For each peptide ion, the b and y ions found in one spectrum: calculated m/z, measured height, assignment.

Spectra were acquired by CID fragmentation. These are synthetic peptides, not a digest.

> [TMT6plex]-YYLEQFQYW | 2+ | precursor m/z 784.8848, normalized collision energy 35
(1364.672,28) (b8)
(1201.609,100) (b7)
(1073.551,39) (b6)
(926.482,50) (b5)
(900.389,11) (y6)
(798.424,22) (b4)
(669.381,44) (b3)
(643.287,17) (y4)
(556.297,11) (b2)
(496.219,11) (y3)
(368.160,50) (y2)

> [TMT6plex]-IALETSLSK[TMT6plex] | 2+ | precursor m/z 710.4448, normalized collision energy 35
(1077.635,100) (y8)
(1044.614,16) (b8)
(1006.598,49) (y7)
(957.582,18) (b7)
(893.514,59) (y6)
(844.498,21) (b6)
(764.472,79) (y5)
(757.466,26) (b5)
(663.424,38) (y4)
(656.418,78) (b4)
(576.392,26) (y3)
(527.375,46) (b3)
(463.308,56) (y2)
(414.291,61) (b2)
(376.276,27) (y1)
(343.254,54) (b1)

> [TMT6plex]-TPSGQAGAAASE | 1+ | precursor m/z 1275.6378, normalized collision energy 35
(1128.585,44) (b11)
(1041.553,100) (b10)
(970.516,90) (b9)
(945.427,64) (y11)
(899.478,88) (b8)
(828.441,33) (b7)
(771.420,33) (b6)
(761.342,2) (y9)
(700.383,28) (b5)
(572.324,10) (b4)
(515.303,7) (b3)

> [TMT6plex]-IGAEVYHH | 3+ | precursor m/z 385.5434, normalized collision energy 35
(862.487,3) (b6)
(699.424,12) (b5)
(684.310,4) (y5)
(600.355,100) (b4)
(555.267,43) (y4)
(500.277,18) (b7(2+))
(471.313,75) (b3)
(456.199,88) (y3)
(400.276,27) (b2)
(378.177,2) (y6(2+))
(343.254,7) (b1)
(342.659,7) (y5(2+))
(293.136,7) (y2)
(278.137,34) (y4(2+))
(228.603,15) (y3(2+))
(156.077,14) (y1)

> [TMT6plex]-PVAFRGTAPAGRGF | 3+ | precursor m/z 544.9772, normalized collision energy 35
(833.426,50) (y9)
(800.498,1) (b5)
(776.405,9) (y8)
(734.423,3) (b13(2+))
(675.357,26) (y7)
(653.854,18) (y13(2+))
(644.397,32) (b4)
(627.861,53) (b11(2+))
(604.320,100) (y6)
(599.351,41) (b10(2+))
(568.802,7) (y11(2+))
(563.832,10) (b9(2+))
(515.306,47) (b8(2+))
(507.267,19) (y5)
(497.328,54) (b3)
(479.787,24) (b7(2+))
(436.230,10) (y4)
(429.263,9) (b6(2+))
(426.291,18) (b2)
(417.217,1) (y9(2+))
(400.753,78) (b5(2+))
(379.209,3) (y3)
(338.182,3) (y7(2+))
(302.664,22) (y6(2+))
(254.137,3) (y5(2+))
(223.108,7) (y2)
(166.086,4) (y1)

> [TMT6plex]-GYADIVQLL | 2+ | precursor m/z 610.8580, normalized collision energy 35
(976.530,100) (b7)
(848.472,50) (b6)
(749.403,28) (b5)
(472.313,11) (y4)
(373.245,17) (y3)
(245.186,22) (y2)

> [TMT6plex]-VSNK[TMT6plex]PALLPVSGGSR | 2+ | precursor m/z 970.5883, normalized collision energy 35
(1766.058,12) (b14)
(1679.026,2) (b13)
(1611.938,32) (y14)
(1564.983,2) (b11)
(1524.906,6) (y13)
(1477.951,5) (b10)
(1410.863,9) (y12)
(1378.882,1) (b9)
(1281.829,61) (b8)
(1168.745,41) (b7)
(1055.661,16) (b6)
(1053.605,100) (y11)
(984.624,1) (b5)
(956.552,7) (y10)
(887.571,61) (b4)
(885.515,9) (y9)
(883.532,13) (b14(2+))
(840.016,3) (b13(2+))
(811.506,4) (b12(2+))
(806.473,56) (y14(2+))
(782.995,3) (b11(2+))
(772.431,40) (y8)
(762.957,12) (y13(2+))
(739.479,11) (b10(2+))
(705.935,11) (y12(2+))
(659.347,72) (y7)
(641.418,21) (b8(2+))
(584.876,10) (b7(2+))
(562.294,1) (y6)
(530.314,8) (b3)
(463.226,7) (y5)
(416.271,4) (b2)
(376.194,7) (y4)
(329.239,10) (b1)

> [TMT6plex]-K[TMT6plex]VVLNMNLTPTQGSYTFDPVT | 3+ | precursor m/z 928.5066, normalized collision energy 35
(1471.907,1) (b9)
(1413.653,6) (y13)
(1332.727,1) (b20(2+))
(1312.606,22) (y12)
(1283.193,1) (b19(2+))
(1234.667,100) (b18(2+))
(1177.153,60) (b17(2+))
(1143.732,1) (b6)
(1114.505,4) (y10)
(1103.619,12) (b16(2+))
(1053.095,17) (b15(2+))
(1012.692,1) (b5)
(986.447,7) (y9)
(971.563,16) (b14(2+))
(899.537,27) (b12(2+))
(898.649,12) (b4)
(842.393,8) (y7)
(835.507,11) (b11(2+))
(785.565,3) (b3)
(784.984,5) (b10(2+))
(736.457,99) (b9(2+))
(686.497,33) (b2)
(679.330,6) (y6)
(629.391,12) (b7(2+))
(587.428,1) (b1)
(578.282,2) (y5)
(572.370,3) (b6(2+))
(506.850,2) (b5(2+))
(431.214,8) (y4)
(343.752,1) (b2(2+))
(316.187,7) (y3)

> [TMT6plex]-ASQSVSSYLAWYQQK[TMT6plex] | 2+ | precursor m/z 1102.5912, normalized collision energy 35
(1903.975,3) (y14)
(1828.907,12) (b14)
(1816.943,3) (y13)
(1700.848,9) (b13)
(1688.885,12) (y12)
(1601.853,12) (y11)
(1572.790,19) (b12)
(1502.784,100) (y10)
(1415.752,19) (y9)
(1409.726,41) (b11)
(1328.720,25) (y8)
(1223.647,78) (b10)
(1165.657,41) (y7)
(1152.610,50) (b9)
(1052.573,81) (y6)
(1039.526,44) (b8)
(981.536,69) (y5)
(952.491,3) (y14(2+))
(876.462,25) (b7)
(795.456,59) (y4)
(789.430,31) (b6)
(751.896,6) (y10(2+))
(702.398,53) (b5)
(632.393,25) (y3)
(603.330,25) (b4)
(516.298,19) (b3)
(504.334,19) (y2)
(388.239,6) (b2)
(376.276,28) (y1)

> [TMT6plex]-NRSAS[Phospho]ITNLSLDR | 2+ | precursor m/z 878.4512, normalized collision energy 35
(1581.784,100) (b12)
(1466.757,13) (b11)
(1412.689,6) (y12)
(1353.672,4) (b10)
(1266.641,16) (b9)
(1256.588,19) (y11)
(1169.556,8) (y10)
(1153.556,18) (b8)
(1098.519,14) (y9)
(1039.514,4) (b7)
(938.466,8) (b6)
(931.521,61) (y8)
(825.382,38) (b5)
(818.437,48) (y7)
(791.395,30) (b12(2+))
(733.882,19) (b11(2+))
(717.389,28) (y6)
(706.848,11) (y12(2+))
(677.340,5) (b10(2+))
(658.383,22) (b4)
(633.824,5) (b9(2+))
(628.798,10) (y11(2+))
(603.346,21) (y5)
(587.346,17) (b3)
(585.282,8) (y10(2+))
(577.282,9) (b8(2+))
(549.763,2) (y9(2+))
(520.260,2) (b7(2+))
(500.314,19) (b2)
(490.262,23) (y4)
(403.230,5) (y3)
(359.198,4) (y6(2+))
(344.213,4) (b1)
(290.146,5) (y2)

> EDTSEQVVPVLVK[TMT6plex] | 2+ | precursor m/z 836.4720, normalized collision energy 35
(1296.668,10) (b12)
(1239.787,1) (y9)
(1197.600,5) (b11)
(1110.745,5) (y8)
(1084.516,6) (b10)
(982.686,8) (y7)
(888.395,43) (b8)
(883.618,30) (y6)
(789.326,16) (b7)
(784.549,100) (y5)
(771.951,8) (y12(2+))
(714.437,9) (y11(2+))
(690.258,5) (b6)
(687.497,2) (y4)
(620.397,1) (y9(2+))
(588.428,8) (y3)
(562.199,1) (b5)
(555.876,2) (y8(2+))
(491.847,1) (y7(2+))
(475.344,7) (y2)
(376.276,16) (y1)

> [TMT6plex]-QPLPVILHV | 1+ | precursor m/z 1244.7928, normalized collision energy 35
(1127.714,79) (b8)
(990.655,100) (b7)
(887.571,60) (y8)
(877.571,71) (b6)
(790.519,1) (y7)
(764.487,39) (b5)
(677.434,17) (y6)
(665.418,3) (b4)
(568.366,31) (b3)
(481.313,1) (y4)
(455.282,3) (b2)
(358.229,5) (b1)

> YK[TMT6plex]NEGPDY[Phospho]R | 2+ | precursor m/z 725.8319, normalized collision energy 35
(1276.545,5) (b8)
(1033.515,100) (b7)
(930.335,12) (y7)
(918.488,1) (b6)
(821.435,7) (b5)
(816.292,1) (y6)
(764.414,37) (b4)
(687.250,40) (y5)
(644.300,7) (y8(2+))
(638.776,2) (b8(2+))
(635.371,8) (b3)
(630.228,5) (y4)
(533.176,9) (y3)
(521.328,15) (b2)
(517.261,1) (b7(2+))
(418.149,91) (y2)
(408.650,1) (y6(2+))
(382.711,2) (b4(2+))

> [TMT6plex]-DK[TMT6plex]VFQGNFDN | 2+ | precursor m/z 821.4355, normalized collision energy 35
(1297.674,7) (y9)
(1247.715,2) (b7)
(1133.672,2) (b6)
(1076.651,7) (b5)
(948.592,7) (b4)
(841.348,1) (y7)
(801.523,10) (b3)
(755.409,100) (b9(2+))
(702.455,4) (b2)
(697.895,13) (b8(2+))
(694.279,1) (y6)
(624.361,19) (b7(2+))
(567.340,5) (b6(2+))
(566.221,2) (y5)
(538.829,12) (b5(2+))
(345.197,11) (b1)